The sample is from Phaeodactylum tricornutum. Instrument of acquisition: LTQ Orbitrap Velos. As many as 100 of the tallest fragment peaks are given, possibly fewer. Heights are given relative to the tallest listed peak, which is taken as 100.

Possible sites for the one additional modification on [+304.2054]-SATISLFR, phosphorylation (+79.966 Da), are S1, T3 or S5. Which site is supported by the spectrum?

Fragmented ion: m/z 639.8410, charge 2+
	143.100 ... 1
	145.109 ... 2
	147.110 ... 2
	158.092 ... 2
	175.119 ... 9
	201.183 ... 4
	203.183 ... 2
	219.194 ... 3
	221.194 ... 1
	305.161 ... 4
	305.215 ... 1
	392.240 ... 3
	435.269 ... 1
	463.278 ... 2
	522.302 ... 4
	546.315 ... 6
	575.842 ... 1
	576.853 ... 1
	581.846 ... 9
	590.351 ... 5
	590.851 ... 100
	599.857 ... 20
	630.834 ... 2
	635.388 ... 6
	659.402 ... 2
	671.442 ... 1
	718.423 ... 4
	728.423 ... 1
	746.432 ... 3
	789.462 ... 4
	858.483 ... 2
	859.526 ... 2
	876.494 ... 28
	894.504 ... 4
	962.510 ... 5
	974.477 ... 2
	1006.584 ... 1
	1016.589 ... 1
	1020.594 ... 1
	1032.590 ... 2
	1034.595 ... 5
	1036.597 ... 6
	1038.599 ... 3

Answer: T3 ([+304.2054]-SAT[+79.9663]ISLFR). For b1 at 392.240 and b2 at 463.278, T3 gives a match and placement on S1 gives none. T3 accounts for y4 at 522.302 and y5 at 635.388, which S5 cannot do.

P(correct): 0.99
Explained peaks: y1-NH3 (158.092) | y1 (175.119) | y2-NH3 (305.161) | tag ion (305.215) | b1 (392.240) | y3 (435.269) | b2 (463.278) | y4 (522.302) | b3-H3PO4 (546.315) | parent-H3PO4++ (590.851) | parent-H2O++ (630.834) | y5 (635.388) | b4-H3PO4 (659.402) | y6-H3PO4 (718.423) | b5-H3PO4 (746.432) | y7-H3PO4 (789.462) | b6-H3PO4 (859.526) | b7-H3PO4 (1006.584)